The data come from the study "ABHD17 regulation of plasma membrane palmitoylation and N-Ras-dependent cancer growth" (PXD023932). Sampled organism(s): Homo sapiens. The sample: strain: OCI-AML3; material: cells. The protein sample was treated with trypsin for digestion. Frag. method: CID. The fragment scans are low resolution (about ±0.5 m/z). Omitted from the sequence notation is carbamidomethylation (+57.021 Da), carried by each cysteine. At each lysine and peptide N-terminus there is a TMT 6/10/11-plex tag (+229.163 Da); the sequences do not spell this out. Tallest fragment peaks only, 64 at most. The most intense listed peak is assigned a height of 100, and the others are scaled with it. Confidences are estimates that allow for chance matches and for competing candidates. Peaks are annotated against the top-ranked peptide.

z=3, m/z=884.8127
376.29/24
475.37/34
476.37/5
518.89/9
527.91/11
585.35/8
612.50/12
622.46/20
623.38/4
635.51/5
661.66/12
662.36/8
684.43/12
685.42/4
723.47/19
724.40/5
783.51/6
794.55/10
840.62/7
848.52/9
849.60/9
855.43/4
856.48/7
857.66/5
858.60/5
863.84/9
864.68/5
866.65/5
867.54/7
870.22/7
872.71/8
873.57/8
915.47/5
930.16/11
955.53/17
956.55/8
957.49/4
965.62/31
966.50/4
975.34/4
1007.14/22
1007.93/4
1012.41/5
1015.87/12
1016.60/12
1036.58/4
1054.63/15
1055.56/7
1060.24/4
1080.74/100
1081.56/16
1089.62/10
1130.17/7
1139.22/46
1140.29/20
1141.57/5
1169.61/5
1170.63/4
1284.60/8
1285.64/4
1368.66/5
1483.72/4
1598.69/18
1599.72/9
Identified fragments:
376.29,y1
475.37,y2
622.46,y3
723.47,y4
794.55,y5
1054.63,y7
527.91,y7^2+
1169.61,y8
1284.60,y9
585.35,b3
684.43,b4
856.48,b6
955.53,b7
635.51,b10^2+
1368.66,b11
1483.72,b12
1598.69,b13
848.52,b14^2+
930.16,b15^2+
965.62,b16^2+
1015.87,b17^2+
1089.62,b18^2+
1139.22,b19^2+
1036.58,y7-H2O
1007.14,b17-H2O^2+
1080.74,b18-H2O^2+
1130.17,b19-H2O^2+
476.37,y2 isotope
623.38,y3 isotope
685.42,b4 isotope
724.40,y4 isotope
857.66,b6 isotope
1055.56,y7 isotope
1170.63,y8 isotope
1285.64,y9 isotope
1599.72,b13 isotope
Candidate: EILVGDVGQT(fo)VDDPYATFVK (prob. 90%)
Mods: formylation on T10 | Chemical formula: C115[13C]8H192N24[15N]2O38 | Theoretical neutral mass: 2651.4100 Da | Error: +2.4 ppm | Intensity explained: 71% | Cleavages seen: 14 of 19 | Source protein: Cofilin-1 (CFL1, P23528) | Residues: 54-73 | Organism: Homo sapiens | Observed mass: 2651.416 Da | Order taken from the database: E1-L3, G5-D6, G8-T10